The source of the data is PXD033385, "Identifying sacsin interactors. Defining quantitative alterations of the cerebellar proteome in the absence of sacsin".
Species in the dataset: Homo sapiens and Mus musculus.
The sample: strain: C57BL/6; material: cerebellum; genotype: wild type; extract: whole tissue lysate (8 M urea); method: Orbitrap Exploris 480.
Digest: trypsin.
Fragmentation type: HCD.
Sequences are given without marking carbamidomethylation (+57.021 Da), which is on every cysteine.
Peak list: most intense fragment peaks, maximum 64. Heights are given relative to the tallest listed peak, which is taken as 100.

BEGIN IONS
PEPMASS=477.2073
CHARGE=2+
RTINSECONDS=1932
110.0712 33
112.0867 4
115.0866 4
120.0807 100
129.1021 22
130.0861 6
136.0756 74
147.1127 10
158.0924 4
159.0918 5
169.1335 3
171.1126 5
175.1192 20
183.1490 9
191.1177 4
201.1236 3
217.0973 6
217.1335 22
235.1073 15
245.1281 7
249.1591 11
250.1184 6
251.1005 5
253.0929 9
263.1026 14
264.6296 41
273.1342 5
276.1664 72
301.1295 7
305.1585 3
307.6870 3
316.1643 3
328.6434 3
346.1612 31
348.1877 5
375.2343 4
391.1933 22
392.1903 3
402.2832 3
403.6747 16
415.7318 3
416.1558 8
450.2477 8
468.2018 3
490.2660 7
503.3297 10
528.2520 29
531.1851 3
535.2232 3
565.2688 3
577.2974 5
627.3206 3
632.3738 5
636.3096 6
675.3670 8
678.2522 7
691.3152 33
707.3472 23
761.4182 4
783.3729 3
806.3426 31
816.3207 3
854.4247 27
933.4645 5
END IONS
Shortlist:
* FDYHDTR (99%)
PTMs: none | Molecular formula: C42H56N12O14 | Calculated monoisotopic mass: 952.4039 Da | Precursor error: -4.0 ppm | Matched intensity: 67% | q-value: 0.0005 | Neutral mass: 952.400 Da | Cleavage: one end was not made by the enzyme | Order not shown by the fragments: none
Fragment assignments: imm H 110.0712; imm R-NH3 112.0867; imm F 120.0807; imm Y 136.0756; y1-NH3 158.0924; y1 175.1192; a2 235.1073; internal HD 253.0929; b2 263.1026; y4++ 264.6296; internal YH-CO 273.1342; y2 276.1664; internal YH 301.1295; y5++ 346.1612; y3 391.1933; y6++ 403.6747; internal DYH 416.1558; precursor-H2O++ 468.2018; y4 528.2520; internal DYHD 531.1851; b5 678.2522; y5 691.3152; y6 806.3426